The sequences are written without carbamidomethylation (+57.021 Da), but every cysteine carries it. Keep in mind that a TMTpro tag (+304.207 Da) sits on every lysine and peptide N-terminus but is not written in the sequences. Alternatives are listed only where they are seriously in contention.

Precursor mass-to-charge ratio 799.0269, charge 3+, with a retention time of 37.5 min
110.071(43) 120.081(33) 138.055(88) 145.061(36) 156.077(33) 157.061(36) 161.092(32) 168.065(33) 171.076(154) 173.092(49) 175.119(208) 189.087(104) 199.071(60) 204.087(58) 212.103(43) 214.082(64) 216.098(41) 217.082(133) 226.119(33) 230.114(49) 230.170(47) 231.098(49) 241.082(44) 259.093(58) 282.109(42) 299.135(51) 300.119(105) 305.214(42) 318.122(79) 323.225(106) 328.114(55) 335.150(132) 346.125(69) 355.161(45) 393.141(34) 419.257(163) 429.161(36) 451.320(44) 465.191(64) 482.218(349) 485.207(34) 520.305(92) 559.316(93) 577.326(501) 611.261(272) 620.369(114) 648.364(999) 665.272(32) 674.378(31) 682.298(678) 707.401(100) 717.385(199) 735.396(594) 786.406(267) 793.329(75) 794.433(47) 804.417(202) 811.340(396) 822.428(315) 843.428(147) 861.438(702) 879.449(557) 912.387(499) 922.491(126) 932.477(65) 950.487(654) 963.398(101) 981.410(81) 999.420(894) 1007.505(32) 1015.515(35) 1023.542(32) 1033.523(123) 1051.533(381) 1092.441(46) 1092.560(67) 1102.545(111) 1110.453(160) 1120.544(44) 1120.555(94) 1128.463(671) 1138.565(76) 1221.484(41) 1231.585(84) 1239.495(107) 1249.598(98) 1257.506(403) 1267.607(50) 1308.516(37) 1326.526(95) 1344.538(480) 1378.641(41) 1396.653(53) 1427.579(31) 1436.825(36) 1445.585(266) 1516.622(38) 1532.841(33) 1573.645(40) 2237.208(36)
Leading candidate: NTGASSGATSEESTEAEFCR
Est. probability: 99%
Also possible: n/a
Elemental formula: C89[13C]7H152N26[15N]2O41S
Calculated monoisotopic mass: 2394.0566 Da
Bonds covered: 19 of 19
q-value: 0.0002
Ions assigned:
120.081,imm. F
145.061,int. SG
161.092,int. TS-CO
171.076,int. TS-H2O
173.092,int. AT
175.119,y1
189.087,int. TS
199.071,int. SE-H2O
212.103,int. TGA-H2O
216.098,int. GAS
217.082,int. SE
230.114,int. TGA
231.098,int. TE
241.082,int. EE-H2O
259.093,int. EE
305.214,whole tag
318.122,y2-NH3
328.114,int. SEE-H2O
335.150,y2
346.125,int. SEE
419.257,b1
465.191,y3-NH3
482.218,y3
520.305,b2
559.316,b3-H2O
577.326,b3
611.261,y4
620.369,a4
648.364,b4
665.272,y5-NH3
682.298,y5
707.401,a5
717.385,b5-H2O
735.396,b5
793.329,y6-H2O
794.433,a6
804.417,b6-H2O
811.340,y6
822.428,b6
861.438,b7-H2O
879.449,b7
912.387,y7
922.491,a8
932.477,b8-H2O
950.487,b8
981.410,y8-H2O
999.420,y8
1023.542,a9
1033.523,b9-H2O
1051.533,b9
1110.453,y9-H2O
1120.555,b10-H2O
1128.463,y9
1138.565,b10
1239.495,y10-H2O
1249.598,b11-H2O
1257.506,y10
1267.607,b11
1326.526,y11-H2O
1344.538,y11
1378.641,b12-H2O
1396.653,b12
1427.579,y12-H2O
1445.585,y12
1516.622,y13
1573.645,y14

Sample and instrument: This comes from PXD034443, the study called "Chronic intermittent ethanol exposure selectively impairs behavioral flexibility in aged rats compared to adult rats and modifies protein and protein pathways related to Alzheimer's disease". In terms of species, the sample is from Rattus norvegicus. Sample conditions: material: hippocampus; time: aged (70 weeks old at start); tmt mix: ethanol gavage and water gavage rats; fraction: 1. Enzyme: trypsin. Measurements were performed with Q Exactive HF as the instrument.